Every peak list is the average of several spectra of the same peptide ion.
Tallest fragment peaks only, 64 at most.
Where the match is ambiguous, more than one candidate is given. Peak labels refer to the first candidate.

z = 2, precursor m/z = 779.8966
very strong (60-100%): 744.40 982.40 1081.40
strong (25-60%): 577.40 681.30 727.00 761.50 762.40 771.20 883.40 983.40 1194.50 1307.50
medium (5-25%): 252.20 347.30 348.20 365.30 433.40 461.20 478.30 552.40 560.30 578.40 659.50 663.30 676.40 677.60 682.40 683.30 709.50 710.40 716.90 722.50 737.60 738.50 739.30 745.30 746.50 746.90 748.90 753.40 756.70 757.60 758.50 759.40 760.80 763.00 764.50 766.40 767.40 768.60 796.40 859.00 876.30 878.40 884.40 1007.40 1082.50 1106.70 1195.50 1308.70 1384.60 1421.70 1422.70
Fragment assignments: 552.40 -> y4, 681.30 -> y5, 796.40 -> y6, 883.40 -> y7, 982.40 -> y8, 1081.40 -> y9, 1194.50 -> y10, 1307.50 -> y11, 1421.70 -> y12, 252.20 -> b2, 365.30 -> b3, 478.30 -> b4, 577.40 -> b5, 676.40 -> b6, 878.40 -> b8, 1007.40 -> b9, 1106.70 -> b10, 1384.60 -> b12, 663.30 -> y5-H2O, 433.40 -> y7-H2O++, 347.30 -> b3-H2O, 461.20 -> b4-NH3, 560.30 -> b5-NH3, 771.20 -> precursor-H2O++, 578.40 -> b5 M+1, 677.60 -> b6 M+1, 682.40 -> y5 M+1, 884.40 -> y7 M+1, 983.40 -> y8 M+1, 1082.50 -> y9 M+1, 1195.50 -> y10 M+1, 1308.70 -> y11 M+1, 1422.70 -> y12 M+1
Suggested sequence: HNLLVVSDEVYDR
Reliability: very high, 99%
Modified residues: none
Chemical formula: C68H107N19O23
Matched intensity: 59%
Organism: Schizosaccharomyces pombe
Order taken from the database: Y11-D12

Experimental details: Origin (species): Schizosaccharomyces pombe. For these spectra the fragmentation method was CID. Fragments were measured at unit resolution, so match them within 0.5 m/z.